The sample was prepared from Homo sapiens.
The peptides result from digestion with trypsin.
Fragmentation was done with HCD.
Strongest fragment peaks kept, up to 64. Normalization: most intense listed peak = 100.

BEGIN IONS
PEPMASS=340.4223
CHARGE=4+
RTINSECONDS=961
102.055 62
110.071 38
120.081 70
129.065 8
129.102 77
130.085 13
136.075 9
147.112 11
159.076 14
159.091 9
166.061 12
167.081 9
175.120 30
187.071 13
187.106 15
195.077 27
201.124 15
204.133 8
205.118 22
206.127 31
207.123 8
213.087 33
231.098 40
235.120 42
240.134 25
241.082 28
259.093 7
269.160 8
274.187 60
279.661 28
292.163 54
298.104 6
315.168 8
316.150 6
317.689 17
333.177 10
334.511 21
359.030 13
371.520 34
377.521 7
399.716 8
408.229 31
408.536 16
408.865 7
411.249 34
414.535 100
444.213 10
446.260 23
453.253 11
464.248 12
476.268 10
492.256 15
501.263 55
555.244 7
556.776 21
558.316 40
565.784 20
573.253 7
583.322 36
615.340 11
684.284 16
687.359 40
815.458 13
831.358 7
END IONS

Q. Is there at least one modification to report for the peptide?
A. No reportable modification.

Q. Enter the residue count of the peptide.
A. Length: 11 residues.

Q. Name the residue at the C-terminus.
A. Arginine (R)

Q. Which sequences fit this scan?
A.
- VEEGEKEFHVR	0.99

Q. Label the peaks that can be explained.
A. imm. F (120.081), imm. E (102.055), y2 (274.187), y8++ (501.263), y5 (687.359), y4 (558.316), imm. H (110.071), y3 (411.249), y3++ (206.127), y6++ (408.229), y1 (175.120), y4++ (279.661), y9-H2O++ (556.776), y8+++ (334.511), y9++ (565.784), a2 (201.124), y8-H2O++ (492.256), y6 (815.458), EGEK internal (444.213), GEK internal (315.168), y6-NH3++ (399.716), y9+++ (377.521)